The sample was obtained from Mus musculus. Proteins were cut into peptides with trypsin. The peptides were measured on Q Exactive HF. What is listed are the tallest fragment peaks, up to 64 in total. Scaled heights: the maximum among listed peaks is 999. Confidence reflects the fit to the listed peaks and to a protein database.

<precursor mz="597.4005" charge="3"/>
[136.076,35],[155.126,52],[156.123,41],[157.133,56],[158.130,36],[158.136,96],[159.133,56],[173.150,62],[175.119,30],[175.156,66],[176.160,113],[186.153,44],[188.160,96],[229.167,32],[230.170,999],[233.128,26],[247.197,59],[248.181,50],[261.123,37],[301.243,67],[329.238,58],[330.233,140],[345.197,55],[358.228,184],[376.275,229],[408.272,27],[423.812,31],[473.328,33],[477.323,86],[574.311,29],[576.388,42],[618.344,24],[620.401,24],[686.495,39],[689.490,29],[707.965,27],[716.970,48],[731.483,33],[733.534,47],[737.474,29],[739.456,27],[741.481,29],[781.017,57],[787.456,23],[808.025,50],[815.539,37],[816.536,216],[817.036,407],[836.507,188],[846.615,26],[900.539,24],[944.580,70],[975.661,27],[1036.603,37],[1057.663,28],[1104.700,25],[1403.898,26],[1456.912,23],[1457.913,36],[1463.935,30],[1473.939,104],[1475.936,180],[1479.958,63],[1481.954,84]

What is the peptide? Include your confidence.
[TMT6plex]-VK[TMT6plex]EEIK[TMT6plex]K[TMT6plex], probability 99%

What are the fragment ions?
230.17 is cleaved tag; 376.28 is y1; 944.58 is b4; 301.24 is a1; 329.24 is b1; 733.53 is y2; 686.50 is b2; 815.54 is b3; 731.48 is y6^2; 423.81 is y3^2; 1057.66 is b5; 707.97 is b6^2; 975.66 is y4; 408.27 is b3^2; 846.62 is y3; 1104.70 is y5

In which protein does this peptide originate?
Apolipoprotein A-IV (Apoa4, P06728), residues 98 to 104 (shared; other genes: 1).

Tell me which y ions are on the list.
y1, y2, y3, y4, y5 and y6.